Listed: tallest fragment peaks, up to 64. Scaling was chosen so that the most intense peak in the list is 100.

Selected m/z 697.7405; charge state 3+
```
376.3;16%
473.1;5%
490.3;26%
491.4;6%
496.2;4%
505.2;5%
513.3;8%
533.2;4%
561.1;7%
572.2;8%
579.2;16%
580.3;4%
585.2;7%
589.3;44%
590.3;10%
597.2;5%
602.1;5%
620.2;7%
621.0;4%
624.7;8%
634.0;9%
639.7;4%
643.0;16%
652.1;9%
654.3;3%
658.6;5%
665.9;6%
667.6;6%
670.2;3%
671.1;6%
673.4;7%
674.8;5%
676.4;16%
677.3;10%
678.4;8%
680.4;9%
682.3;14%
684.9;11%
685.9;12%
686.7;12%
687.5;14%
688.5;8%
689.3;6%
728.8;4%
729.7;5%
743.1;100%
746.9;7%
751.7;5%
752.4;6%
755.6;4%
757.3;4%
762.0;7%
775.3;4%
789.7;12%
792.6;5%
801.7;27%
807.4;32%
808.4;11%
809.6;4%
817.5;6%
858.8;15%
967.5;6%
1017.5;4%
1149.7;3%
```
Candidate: [TMT6plex]-YSVDIPLDK[Acetyl]TVVNK[TMT6plex]
Estimated confidence: near certain, 98%
PTMs: a TMT 6/10/11-plex tag on the N-terminus, acetylation on K9 and a TMT 6/10/11-plex tag on K14; Explained intensity: 54%; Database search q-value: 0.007; Organism: Homo sapiens
Ions assigned: 376.3 [y1] | 490.3 [y2] | 491.4 [y2 M+1] | 579.2 [b3] | 580.3 [b3 M+1] | 589.3 [y3] | 590.3 [y3 M+1] | 634.0 [y9-H2O^2+] | 643.0 [y9^2+ or b9-H2O^2+] | 652.1 [b9^2+] | 676.4 [b4-H2O] | 743.1 [b11-H2O^2+] | 801.7 [b12^2+] | 807.4 [b5] | 808.4 [b5 M+1] | 858.8 [b13^2+] | 1017.5 [b7]

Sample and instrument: Sample organism: Homo sapiens. enzyme=trypsin. Acquisition: CID on Orbitrap Fusion. Expect fragment mass errors of up to 0.5 m/z.